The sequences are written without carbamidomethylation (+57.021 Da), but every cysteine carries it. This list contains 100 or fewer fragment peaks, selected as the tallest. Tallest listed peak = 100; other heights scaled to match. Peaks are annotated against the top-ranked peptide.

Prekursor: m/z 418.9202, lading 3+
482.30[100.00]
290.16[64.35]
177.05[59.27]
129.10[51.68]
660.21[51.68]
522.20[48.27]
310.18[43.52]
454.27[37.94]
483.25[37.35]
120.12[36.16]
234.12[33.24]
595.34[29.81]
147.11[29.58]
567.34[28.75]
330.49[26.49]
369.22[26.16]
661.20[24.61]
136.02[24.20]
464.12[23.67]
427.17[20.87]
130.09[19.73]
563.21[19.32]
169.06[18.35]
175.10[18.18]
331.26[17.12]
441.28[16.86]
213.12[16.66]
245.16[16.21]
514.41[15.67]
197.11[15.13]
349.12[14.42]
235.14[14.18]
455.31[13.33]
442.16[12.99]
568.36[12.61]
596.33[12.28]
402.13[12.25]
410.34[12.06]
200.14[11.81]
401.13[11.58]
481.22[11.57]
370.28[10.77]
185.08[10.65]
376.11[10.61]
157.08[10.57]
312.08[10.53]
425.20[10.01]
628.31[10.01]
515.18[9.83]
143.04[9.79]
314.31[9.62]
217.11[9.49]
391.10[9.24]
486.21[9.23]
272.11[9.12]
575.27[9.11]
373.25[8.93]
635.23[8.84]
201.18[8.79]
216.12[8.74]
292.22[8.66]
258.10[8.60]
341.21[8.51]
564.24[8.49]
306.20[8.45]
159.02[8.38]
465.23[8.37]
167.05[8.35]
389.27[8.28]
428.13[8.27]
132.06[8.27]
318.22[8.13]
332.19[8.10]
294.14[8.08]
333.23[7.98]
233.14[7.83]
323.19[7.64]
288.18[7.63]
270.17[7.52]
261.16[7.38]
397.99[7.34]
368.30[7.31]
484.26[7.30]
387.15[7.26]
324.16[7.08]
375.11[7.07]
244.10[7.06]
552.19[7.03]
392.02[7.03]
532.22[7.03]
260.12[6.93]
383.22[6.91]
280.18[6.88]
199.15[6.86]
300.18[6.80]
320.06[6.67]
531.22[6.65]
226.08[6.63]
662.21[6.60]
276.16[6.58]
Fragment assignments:
y1 147.11
y2 234.12
y3 349.12
y4 464.12
y5 563.21
y6 660.21
b2 270.17
b3 369.22
b4 482.30
b5 595.34
y2-H2O 216.12
y2-NH3 217.11
a3 341.21
a1 or y1-H2O 129.10
b8²⁺ or a4 454.27
b4 isotope 483.25
y5 isotope 564.24
b5 isotope 596.33
y6 isotope 661.20
Putative peptide: RIVLLPVDDSK
Reliability: 99%
Also possible: nothing close
Modifications: none | Elemental formula: C56H99N15O17 | Bonds covered: 9 of 10 | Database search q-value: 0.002 | Protein match: UspA domain-containing protein (A0A913XP47) | Species: Exaiptasia diaphana

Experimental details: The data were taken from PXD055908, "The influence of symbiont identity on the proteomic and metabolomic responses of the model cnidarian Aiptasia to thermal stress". The analysed material came from Exaiptasia diaphana. Recorded for this sample: material: host tissue fraction (symbionts removed). Protease for the digest: trypsin. The instrument in this experiment was Orbitrap Fusion Lumos; ions were fragmented by HCD. Low-resolution MS/MS; allow 0.5 m/z on fragment masses.